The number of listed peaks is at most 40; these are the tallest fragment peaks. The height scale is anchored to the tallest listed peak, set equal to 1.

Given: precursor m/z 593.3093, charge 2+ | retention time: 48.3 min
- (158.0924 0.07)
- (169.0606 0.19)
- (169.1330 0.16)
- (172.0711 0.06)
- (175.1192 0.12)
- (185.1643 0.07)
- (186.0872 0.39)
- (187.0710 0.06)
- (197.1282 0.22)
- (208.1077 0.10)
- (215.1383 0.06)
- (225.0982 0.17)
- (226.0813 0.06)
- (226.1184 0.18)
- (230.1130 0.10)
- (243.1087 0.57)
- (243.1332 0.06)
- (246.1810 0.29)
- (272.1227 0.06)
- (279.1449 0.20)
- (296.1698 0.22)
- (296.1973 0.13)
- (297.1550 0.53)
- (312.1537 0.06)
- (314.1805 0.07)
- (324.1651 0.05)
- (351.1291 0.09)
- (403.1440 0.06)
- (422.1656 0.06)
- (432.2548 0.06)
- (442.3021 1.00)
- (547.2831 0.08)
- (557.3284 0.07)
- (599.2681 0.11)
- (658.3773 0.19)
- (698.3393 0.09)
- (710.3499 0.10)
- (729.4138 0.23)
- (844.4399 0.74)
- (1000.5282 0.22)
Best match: ANGVDATDPVVK
Match probability: 99%
Competing matches: none
Modifications: none
Elemental formula: C50H84N14O19
Calculated monoisotopic mass: 1184.6037 Da
Matched intensity: 69%
Cleavages seen: 8 of 11
Precursor neutral mass: 1184.604 Da
Peak assignments:
- (158.0924 0.07) [a2]
- (169.0606 0.19) [b2-17]
- (169.1330 0.16) [int(PV-28)]
- (172.0711 0.06) [int(NG)]
- (175.1192 0.12) [unknown]
- (185.1643 0.07) [unknown]
- (186.0872 0.39) [b2]
- (187.0710 0.06) [int(DA)]
- (197.1282 0.22) [int(PV)]
- (208.1077 0.10) [unknown]
- (215.1383 0.06) [unknown]
- (225.0982 0.17) [b3-18]
- (226.0813 0.06) [b3-17]
- (226.1184 0.18) [unknown]
- (230.1130 0.10) [unknown]
- (243.1087 0.57) [b3]
- (243.1332 0.06) [unknown]
- (246.1810 0.29) [y2]
- (272.1227 0.06) [int(GVD)]
- (279.1449 0.20) [unknown]
- (296.1698 0.22) [unknown]
- (296.1973 0.13) [int(PVV)]
- (297.1550 0.53) [unknown]
- (312.1537 0.06) [int(DPV)]
- (314.1805 0.07) [unknown]
- (324.1651 0.05) [b4-18]
- (351.1291 0.09) [unknown]
- (403.1440 0.06) [int(DATD)]
- (422.1656 0.06) [unknown]
- (432.2548 0.06) [unknown]
- (442.3021 1.00) [y4]
- (547.2831 0.08) [unknown]
- (557.3284 0.07) [y5]
- (599.2681 0.11) [unknown]
- (658.3773 0.19) [y6]
- (698.3393 0.09) [unknown]
- (710.3499 0.10) [unknown]
- (729.4138 0.23) [y7]
- (844.4399 0.74) [y8]
- (1000.5282 0.22) [y10]

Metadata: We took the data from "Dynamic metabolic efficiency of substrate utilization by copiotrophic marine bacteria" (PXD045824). Species in the dataset: Alteromonas macleodii and Ruegeria pomeroyi DSS-3. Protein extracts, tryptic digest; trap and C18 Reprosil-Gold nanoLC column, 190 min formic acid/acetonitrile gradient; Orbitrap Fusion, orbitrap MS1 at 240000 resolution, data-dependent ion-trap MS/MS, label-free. Conditions of this sample: strain: DSS-3; material: cells; medium: acetate. The protease used was trypsin. Spectra were acquired on Orbitrap Fusion.